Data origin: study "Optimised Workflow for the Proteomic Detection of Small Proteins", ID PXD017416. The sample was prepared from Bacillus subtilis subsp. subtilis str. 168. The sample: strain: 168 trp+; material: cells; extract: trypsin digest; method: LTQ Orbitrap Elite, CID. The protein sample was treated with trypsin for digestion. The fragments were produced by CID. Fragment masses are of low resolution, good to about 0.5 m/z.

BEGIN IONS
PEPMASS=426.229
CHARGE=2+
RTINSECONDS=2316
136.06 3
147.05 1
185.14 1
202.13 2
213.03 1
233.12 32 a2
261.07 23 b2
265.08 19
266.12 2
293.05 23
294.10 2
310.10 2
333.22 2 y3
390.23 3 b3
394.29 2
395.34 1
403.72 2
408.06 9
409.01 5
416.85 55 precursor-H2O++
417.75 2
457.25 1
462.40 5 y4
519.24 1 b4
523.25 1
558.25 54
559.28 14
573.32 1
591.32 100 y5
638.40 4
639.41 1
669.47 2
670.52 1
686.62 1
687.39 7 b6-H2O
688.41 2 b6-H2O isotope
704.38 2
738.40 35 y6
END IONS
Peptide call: IFEESVK
Conf.: 0.99
Elemental formula: C39H62N8O13; Monoisotopic mass: 850.4436 Da; Bonds covered: 4 of 6; Taxon: Bacillus subtilis; Observed mass: 850.443 Da